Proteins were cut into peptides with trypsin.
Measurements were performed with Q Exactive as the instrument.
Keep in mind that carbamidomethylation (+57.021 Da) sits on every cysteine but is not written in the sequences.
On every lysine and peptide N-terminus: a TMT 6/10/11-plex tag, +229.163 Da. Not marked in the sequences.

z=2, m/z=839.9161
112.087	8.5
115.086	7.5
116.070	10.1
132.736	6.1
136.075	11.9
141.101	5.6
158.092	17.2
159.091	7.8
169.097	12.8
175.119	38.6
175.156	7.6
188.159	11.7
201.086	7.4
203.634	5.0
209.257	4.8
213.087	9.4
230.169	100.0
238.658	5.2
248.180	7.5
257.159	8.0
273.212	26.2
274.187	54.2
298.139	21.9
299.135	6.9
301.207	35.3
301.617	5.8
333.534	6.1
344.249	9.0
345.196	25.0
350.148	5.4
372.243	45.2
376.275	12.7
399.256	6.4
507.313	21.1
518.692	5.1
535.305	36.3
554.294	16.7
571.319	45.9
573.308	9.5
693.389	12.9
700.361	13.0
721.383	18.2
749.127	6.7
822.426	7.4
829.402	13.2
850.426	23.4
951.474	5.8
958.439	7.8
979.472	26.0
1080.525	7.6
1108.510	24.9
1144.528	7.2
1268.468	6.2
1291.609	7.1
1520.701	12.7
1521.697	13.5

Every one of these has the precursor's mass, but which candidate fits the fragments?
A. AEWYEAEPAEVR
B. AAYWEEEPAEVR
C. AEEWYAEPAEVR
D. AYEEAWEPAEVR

B

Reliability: 99%
Annotation: y1 = 175.12, y2 = 274.19, y5 = 571.32, y6 = 700.36, y7 = 829.40, y8 = 958.44, y9 = 1144.53, b1 = 301.21, b2 = 372.24, b3 = 535.31, b4 = 721.38, b5 = 850.43, b6 = 979.47, b7 = 1108.51, y1-NH3 = 158.09, y2-NH3 = 257.16, y5-NH3 = 554.29, a1 = 273.21, a2 = 344.25, a3 = 507.31, a4 = 693.39, a6 = 951.47, internal PA-CO = 141.10, internal PA = 169.10, internal AE = 201.09, internal EPA = 298.14, internal YW = 350.15, Imm-R-NH3 = 112.09, Imm-Y = 136.08, Imm-W = 159.09, tag ion = 230.17